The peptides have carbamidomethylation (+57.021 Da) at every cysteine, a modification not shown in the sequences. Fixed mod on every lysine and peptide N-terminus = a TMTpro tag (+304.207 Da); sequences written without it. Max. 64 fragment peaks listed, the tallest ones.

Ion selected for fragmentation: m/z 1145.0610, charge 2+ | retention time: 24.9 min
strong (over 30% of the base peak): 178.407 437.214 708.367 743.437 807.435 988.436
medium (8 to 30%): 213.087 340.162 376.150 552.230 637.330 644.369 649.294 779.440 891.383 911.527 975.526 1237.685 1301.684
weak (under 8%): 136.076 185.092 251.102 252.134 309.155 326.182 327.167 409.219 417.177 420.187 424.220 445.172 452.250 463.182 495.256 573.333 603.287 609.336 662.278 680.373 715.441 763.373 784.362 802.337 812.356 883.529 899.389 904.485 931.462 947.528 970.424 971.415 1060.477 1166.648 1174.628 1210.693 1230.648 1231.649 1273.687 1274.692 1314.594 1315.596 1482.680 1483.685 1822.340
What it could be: {"M(+15.99)GQAVPAPTGAPPGGQPDYSA": 0.99}
Elemental formula: C93[13C]7H154N24[15N]2O33S
Error: +0.3 ppm
Matched intensity: 81%
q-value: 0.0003
Source protein: Far upstream element-binding protein 1 (FUBP1, Q96AE4)
Species: Homo sapiens
Observed mass: 2288.107 Da
Peak annotations: y5 at 552.230 | y9 at 891.383 | y10 +P at 988.436 | y14 at 1314.594 | y16 +PA at 1482.680 | b1 +M(+15.99) at 452.250 | b3 +GQ at 637.330 | b4 +A at 708.367 | b5 +V at 807.435 | b6 +P at 904.485 | b7 +A at 975.526 | b10 +PTG at 1230.648 | b11 +A at 1301.684 | y6-18 at 662.278 | y10-18 at 970.424 | y10-17 at 971.415 | b3-64 at 573.333 | b4-64 at 644.369 | b5-64 at 743.437 | b7-64 at 911.527 | b10-64 at 1166.648 | b11-64 at 1237.685 | a3 at 609.336 | a4 at 680.373 | a5 at 779.440 | a7 at 947.528 | a11 at 1273.687 | int PD-28 at 185.092 | int PD at 213.087 | int YS at 251.102 | int PPG at 252.134 | int PPGG at 309.155 | int APTG at 327.167 | int PGGQ at 340.162 | int PDY at 376.150 | int PAPTG at 424.220 | int PPGGQ at 437.214 | int PDYS at 463.182 | int PAPTGA at 495.256 | immonium Y at 136.076 | a11 isotope at 1274.692

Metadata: The sample analysed here came from Homo sapiens. Experimental condition: strain: HCT116; material: cell lysate; extract: soluble fraction after 48-58 °C heat gradient; multiplexed treatments: water control, O-acetyl-ADP-ribose, ADP-ribose, nicotinamide, NAD, AMP (1 mM each). Protease: trypsin. For these measurements the instrument was Orbitrap Fusion Lumos and fragmentation was done by HCD.